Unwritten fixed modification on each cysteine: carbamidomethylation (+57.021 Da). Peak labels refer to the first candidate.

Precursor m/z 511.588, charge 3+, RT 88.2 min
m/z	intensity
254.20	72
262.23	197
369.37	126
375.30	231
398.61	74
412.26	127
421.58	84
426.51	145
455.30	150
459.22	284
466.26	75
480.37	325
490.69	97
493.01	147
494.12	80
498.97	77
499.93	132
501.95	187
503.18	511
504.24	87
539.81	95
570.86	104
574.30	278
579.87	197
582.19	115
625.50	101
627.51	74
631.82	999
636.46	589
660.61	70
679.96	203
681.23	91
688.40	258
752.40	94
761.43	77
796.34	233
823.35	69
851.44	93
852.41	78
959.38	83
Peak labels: {"262.23": "y2 +SR", "375.30": "y3 +L", "503.18": "y4 +Q", "574.30": "y5 +A", "369.37": "y6^2+ +Y", "539.81": "y9^2+ +PED", "455.30": "b4", "681.23": "b6 +PE", "796.34": "b7 +D", "398.61": "b7^2+", "959.38": "b8 +Y", "480.37": "b8^2+", "579.87": "b10^2+ +AQ", "636.46": "b11^2+ +L", "679.96": "b12^2+ +S", "570.86": "b10-18^2+", "627.51": "b11-18^2+", "504.24": "y4 13C"}
Sequence: HFGLPEDYAQLSR 99%
Modifications: none | Theoretical neutral mass: 1531.7419 Da | Explained intensity: 51% | Cleavages seen: 8 of 12 | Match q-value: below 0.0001 | Protein's organism: Magallana gigas | Observed mass: 1531.742 Da | Residues whose order the peaks leave open: H1-L4, P5-E6

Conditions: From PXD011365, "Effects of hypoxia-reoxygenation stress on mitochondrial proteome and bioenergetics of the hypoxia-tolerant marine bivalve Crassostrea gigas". This one is from Magallana gigas. Sample conditions: material: gill mitochondria; extract: phosphoprotein-enriched mitochondrial proteins. Proteins were cut into peptides with trypsin. Fragmentation method: CID. Fragment tolerance: 0.5 m/z.